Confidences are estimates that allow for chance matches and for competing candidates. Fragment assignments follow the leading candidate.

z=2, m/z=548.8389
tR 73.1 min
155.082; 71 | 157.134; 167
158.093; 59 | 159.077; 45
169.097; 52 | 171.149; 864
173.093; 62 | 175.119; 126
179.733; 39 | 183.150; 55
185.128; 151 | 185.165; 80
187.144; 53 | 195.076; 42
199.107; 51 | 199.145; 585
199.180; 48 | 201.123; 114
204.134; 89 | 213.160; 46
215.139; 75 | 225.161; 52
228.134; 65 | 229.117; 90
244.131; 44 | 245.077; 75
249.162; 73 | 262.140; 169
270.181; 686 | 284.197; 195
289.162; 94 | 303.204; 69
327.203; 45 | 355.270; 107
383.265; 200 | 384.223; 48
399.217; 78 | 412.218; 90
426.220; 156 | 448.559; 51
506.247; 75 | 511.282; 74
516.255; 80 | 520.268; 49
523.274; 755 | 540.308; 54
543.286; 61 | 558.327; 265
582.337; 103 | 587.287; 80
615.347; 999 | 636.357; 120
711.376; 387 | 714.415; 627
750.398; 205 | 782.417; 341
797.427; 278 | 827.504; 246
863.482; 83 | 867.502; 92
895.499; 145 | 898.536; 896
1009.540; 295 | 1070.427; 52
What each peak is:
y7: 615.347
y10: 898.536
a2: 171.149
b3: 270.181
y8: 714.415
b2: 199.145
y6: 558.327
y9: 827.504
b4: 383.265
int. VAL: 284.197
int. AL-CO: 157.134
int. AL: 185.128
a4: 355.270
int. PTGVG: 412.218
y2: 204.134
int. LV-CO: 185.165
int. GP: 155.082
y3: 303.204
y6-H2O: 540.308
int. PT: 199.107
int. LV: 213.160
int. TG: 159.077
Plausible peptides:
* VVALVGPTGVGK 0.99
Mods: none | Formula: C50H89N13O14 | Mass error: -1.8 ppm | Bond coverage: 7 of 11 | Protein: Flagellar biosynthesis protein FlhF (flhF, O67266) | Protein's organism: Aquifex aeolicus | Measured neutral mass: 1095.663 Da
Likely also present: RPTLNEALNLPHNR, 3+, precursor 548.97. Ions: y1 175.119, y2 289.162, y3 426.220, y4 523.274, b5 582.337, y5 636.357, b6 711.376, y6 750.398, b7 782.417, y7 863.482, b8 895.499, b9 1009.540

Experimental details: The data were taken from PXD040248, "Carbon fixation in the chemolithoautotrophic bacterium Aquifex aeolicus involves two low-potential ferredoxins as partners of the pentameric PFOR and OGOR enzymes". This one is from Aquifex aeolicus. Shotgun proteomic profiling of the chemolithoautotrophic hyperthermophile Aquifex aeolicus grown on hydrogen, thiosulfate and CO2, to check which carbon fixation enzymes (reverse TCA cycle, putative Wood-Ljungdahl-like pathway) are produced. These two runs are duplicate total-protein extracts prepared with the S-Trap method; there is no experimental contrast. Digestion protease: trypsin. Peptides were fragmented with HCD and the spectra were recorded on Q Exactive.